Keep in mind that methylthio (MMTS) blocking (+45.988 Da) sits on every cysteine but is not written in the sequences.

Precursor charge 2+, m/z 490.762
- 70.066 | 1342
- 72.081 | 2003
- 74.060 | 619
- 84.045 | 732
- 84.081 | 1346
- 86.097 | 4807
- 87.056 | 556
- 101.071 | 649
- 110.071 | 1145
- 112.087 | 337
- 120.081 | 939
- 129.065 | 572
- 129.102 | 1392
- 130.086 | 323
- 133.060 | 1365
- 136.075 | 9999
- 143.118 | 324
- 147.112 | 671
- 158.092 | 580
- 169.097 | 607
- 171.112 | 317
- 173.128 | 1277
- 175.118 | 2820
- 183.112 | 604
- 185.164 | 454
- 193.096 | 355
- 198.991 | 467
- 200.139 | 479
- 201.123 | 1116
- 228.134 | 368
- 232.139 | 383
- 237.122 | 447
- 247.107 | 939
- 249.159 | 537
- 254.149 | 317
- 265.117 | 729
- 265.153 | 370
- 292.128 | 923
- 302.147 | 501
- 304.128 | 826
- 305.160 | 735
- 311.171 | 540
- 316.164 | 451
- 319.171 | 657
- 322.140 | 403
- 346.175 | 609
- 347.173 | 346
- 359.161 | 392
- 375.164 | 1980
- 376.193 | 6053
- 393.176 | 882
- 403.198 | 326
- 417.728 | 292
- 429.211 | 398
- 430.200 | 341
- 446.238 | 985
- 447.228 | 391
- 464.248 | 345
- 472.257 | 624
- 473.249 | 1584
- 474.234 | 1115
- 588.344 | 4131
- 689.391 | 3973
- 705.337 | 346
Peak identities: [(175.118, "y1 +R"), (232.139, "y2 +G"), (319.171, "y3 +S"), (376.193, "y4 +G"), (588.344, "y6 +VI"), (689.391, "y7 +T"), (129.065, "b2 +AG"), (292.128, "b3 +Y"), (393.176, "b4 +T"), (158.092, "y1-NH3"), (302.147, "y3-NH3"), (417.728, "y8-H2O^2+"), (446.238, "y9-H2O^2+"), (375.164, "b4-H2O"), (474.234, "b5-H2O"), (101.071, "a2"), (143.118, "int IG-CO"), (171.112, "int IG"), (173.128, "int TV-CO"), (183.112, "int TV-H2O"), (201.123, "int TV"), (237.122, "int YT-CO"), (247.107, "int YT-H2O"), (265.117, "int YT"), (304.128, "int GYT-H2O"), (322.140, "int GYT"), (72.081, "Imm-V"), (74.060, "Imm-T"), (86.097, "Imm-L/I"), (112.087, "Imm-R-NH3"), (136.075, "Imm-Y")]
Best match: AGYTVIGSGR - 99%
Molecular formula: C42H69N13O14
Theoretical neutral mass: 979.5087 Da
Bonds covered: 7 of 9
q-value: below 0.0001
Organism: Saccharomyces cerevisiae
Precursor neutral mass: 979.509 Da
Order not shown by the fragments: A1-G2, V5-I6

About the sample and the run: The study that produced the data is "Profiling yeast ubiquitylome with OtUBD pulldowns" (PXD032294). The sample derives from Saccharomyces cerevisiae. Protease used: trypsin. The data come from Q Exactive.